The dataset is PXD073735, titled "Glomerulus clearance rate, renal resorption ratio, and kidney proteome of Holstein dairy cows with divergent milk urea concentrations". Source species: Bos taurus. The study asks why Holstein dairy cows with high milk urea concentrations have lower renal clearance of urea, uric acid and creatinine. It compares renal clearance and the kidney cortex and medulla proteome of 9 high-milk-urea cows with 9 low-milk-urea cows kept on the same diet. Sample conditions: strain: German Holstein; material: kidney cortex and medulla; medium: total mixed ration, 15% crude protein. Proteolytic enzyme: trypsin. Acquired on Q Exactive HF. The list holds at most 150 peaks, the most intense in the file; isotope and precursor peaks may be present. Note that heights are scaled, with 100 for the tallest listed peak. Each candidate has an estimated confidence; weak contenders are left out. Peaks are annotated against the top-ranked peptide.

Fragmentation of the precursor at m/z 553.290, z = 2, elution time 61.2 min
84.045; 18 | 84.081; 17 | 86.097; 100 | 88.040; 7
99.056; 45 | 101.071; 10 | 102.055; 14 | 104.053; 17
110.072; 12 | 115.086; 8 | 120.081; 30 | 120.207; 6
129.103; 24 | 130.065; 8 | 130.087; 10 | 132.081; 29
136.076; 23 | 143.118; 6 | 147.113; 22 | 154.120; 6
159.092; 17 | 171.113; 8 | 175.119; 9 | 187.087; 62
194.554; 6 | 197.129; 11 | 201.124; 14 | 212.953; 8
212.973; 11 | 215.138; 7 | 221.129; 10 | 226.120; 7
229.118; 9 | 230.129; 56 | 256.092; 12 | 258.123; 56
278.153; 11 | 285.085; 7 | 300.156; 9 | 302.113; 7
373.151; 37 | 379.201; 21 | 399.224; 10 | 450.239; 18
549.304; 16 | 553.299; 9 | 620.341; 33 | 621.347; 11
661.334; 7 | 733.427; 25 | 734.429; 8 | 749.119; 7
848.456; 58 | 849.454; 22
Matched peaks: imm(L/I) (86.097), y8 (848.456), b2 (258.123), a2 (230.129), b3 (373.151), y6 (620.341), y7 (733.427), y1-H2O (129.103), y1 (147.113), y8 13C (849.454), y3 (379.201), y4 (450.239), imm(K-NH3) (84.081), imm(W) (159.092), imm(M) (104.053), y5 (549.304), int(DI-CO) (201.124), y6 13C (621.347), y2 (278.153), y1-NH3 (130.087), int(DIAV) (399.224), int(DIA) (300.156), int(DI) (229.118), int(AV) (171.113), y7 13C (734.429), int(WD) (302.113), imm(D) (88.040), int(AV-CO) (143.118)
Candidate peptides:
1. AWDIAVATMK | near certain, 99%
PTMs: none
Matched intensity: 63%
Cleavages seen: 8 of 9
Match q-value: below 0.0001
Species: Bos taurus
Measured neutral mass: 1104.565 Da
Order not fixed by the main ion series: A1-W2